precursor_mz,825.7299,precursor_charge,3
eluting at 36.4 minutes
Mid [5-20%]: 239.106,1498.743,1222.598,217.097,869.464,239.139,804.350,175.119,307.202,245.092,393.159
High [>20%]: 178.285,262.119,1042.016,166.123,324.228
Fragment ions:
869.464: y7
1222.598: y10
1498.743: y12
1042.016: y18²⁺
262.119: b2
393.159: b3
245.092: b2-NH3
Shortlist:
#1 FNMPSSEAIYLHDTPNHNLFK - good, 90%
Chemical formula: C112H163N29O33S
Monoisotopic mass: 2474.1689 Da
Bond coverage: 5 of 20
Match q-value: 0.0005
Observed mass: 2474.168 Da
Order taken from the database: F1-N2, P4-I9, Y10-L11, H12-T14, P15-K21

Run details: The specimen is from Escherichia coli. Experimental condition: run type: fraction series; strain: K12; material: affinity pull-down eluate from cell lysate; genotype: SPA-tagged nusG; treatment: anti-FLAG pull-down, bait NusG; extract: sulfo-SDA crosslinked tryptic peptides, peptide size exclusion fraction; fraction: SEC fraction 07. Digestion enzyme: trypsin. Instrument used: Orbitrap Fusion Lumos.